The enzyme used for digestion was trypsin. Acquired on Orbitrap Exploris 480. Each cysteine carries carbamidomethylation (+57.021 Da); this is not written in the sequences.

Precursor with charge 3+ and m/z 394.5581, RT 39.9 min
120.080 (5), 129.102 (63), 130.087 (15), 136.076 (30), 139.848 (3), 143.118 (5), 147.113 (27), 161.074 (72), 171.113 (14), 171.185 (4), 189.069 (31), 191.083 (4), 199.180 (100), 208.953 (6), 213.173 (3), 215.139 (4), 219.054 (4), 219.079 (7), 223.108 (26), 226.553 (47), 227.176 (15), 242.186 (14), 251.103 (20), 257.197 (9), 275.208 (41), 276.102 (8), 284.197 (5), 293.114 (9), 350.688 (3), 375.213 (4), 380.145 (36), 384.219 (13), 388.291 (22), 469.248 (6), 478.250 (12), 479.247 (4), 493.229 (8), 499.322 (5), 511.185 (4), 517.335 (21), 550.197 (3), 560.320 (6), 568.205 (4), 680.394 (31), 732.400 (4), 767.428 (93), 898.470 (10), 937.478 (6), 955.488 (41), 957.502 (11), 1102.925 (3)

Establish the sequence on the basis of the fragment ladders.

The precursor ion (m/z 394.5581, charge 3+) has a neutral mass of 1180.652 Da.

y series, reading in from the C-terminus, initial value water plus a proton (19.018):
y1 147.113: +128.095 = K
y2 275.208: +128.095 = K
y3 388.291: +113.083 = L/I
y4 517.335: +129.044 = E
y5 680.394: +163.059 = Y
y6 767.428: +87.034 = S
y7 898.470: +131.042 = M
y8 955.488: +57.018 = G
Remainder from the last y ion to MH+: 226.17 = tentatively L/I + L/I

Here is the b series, read from the N-terminus and starting from a proton (1.007):
b2 227.176: +226.169 = tentatively L/I + L/I
b3 284.197: +57.021 = G

That gives (226.169 Da)GMSYELKK; these steps do not settle the rest. Any L could be I.

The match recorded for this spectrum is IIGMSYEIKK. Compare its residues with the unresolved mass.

226.169 = II (calculated 226.168)
Its calculated mass is 1180.653 Da, and the precursor gives 1180.652.

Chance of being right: 99%
Interpreted peaks: 199.180 -> a2 | 767.428 -> y6 | 161.074 -> int. GM-CO | 129.102 -> y1-H2O | 955.488 -> y8 | 275.208 -> y2 | 380.145 -> int. SYE | 189.069 -> int. GM | 680.394 -> y5 | 136.076 -> imm. Y | 147.113 -> y1 | 223.108 -> int. SY-CO | 388.291 -> y3 | 517.335 -> y4 | 251.103 -> int. SY | 227.176 -> b2 | 130.087 -> y1-NH3 | 242.186 -> int. IK | 171.113 -> int. IG | 384.219 -> y6^2 | 478.250 -> y8^2 | 898.470 -> y7 | 293.114 -> int. YE | 257.197 -> y2-H2O | 493.229 -> int. SYEI | 276.102 -> int. GMS | 219.079 -> int. MS | 937.478 -> y8-H2O | 469.248 -> y8-H2O^2 | 284.197 -> b3 | 143.118 -> int. IG-CO | 499.322 -> y4-H2O | 511.185 -> int. MSYE | 191.083 -> int. MS-CO | 375.213 -> y6-H2O^2